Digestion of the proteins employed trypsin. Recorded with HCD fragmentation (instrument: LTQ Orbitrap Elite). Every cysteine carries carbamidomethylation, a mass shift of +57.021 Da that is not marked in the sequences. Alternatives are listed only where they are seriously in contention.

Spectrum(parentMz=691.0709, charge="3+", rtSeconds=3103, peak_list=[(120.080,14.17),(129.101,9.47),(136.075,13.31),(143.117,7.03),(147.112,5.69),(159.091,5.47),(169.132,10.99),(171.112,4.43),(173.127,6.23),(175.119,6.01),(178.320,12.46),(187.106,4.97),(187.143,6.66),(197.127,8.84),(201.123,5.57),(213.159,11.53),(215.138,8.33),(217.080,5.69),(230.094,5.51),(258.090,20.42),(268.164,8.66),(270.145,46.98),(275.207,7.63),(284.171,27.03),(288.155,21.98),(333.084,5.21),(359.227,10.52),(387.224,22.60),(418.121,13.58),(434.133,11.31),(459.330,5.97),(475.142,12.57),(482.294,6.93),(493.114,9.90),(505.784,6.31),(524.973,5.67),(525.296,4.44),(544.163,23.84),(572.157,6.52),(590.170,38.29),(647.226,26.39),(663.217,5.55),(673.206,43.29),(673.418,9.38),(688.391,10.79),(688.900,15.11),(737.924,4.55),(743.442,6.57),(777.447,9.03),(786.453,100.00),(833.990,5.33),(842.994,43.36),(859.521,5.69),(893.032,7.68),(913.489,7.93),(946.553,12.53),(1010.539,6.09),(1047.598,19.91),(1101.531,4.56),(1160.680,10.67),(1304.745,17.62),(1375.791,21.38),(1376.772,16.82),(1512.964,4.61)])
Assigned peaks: 786.45 = y16^2; 270.15 = b3-H2O; 842.99 = y17^2; 387.22 = b4; 288.16 = b3; 1375.79 = y14; 1047.60 = y10; 1304.75 = y13; 946.55 = y9; 213.16 = LV internal; 169.13 = PV-CO internal; 688.39 = y14^2; 1160.68 = y11; 359.23 = a4; 129.10 = y1-H2O; 673.42 = y6; 777.45 = y16-H2O^2; 197.13 = PV internal; 268.16 = PVA internal; 215.14 = LT internal; 275.21 = y2; 143.12 = VA-CO internal; 482.29 = b5-H2O; 187.14 = LT-CO internal; 173.13 = SL-CO internal; 459.33 = y4; 147.11 = y1; 859.52 = y8; 201.12 = SL internal; 833.99 = y17-H2O^2; 187.11 = SV internal; 737.92 = y15^2; 171.11 = VA internal
What it could be: {"SSLVLPVAGSLTSSVVDAIKK": "confident"}
Modified residues: none
Molecular formula: C92H163N23O30
Mass error: -1.3 ppm
Bonds covered: 14 of 20
Precursor neutral mass: 2070.191 Da
Order taken from the database: S1-L3, G9-S10, S14-V15, V16-D17, A18-I19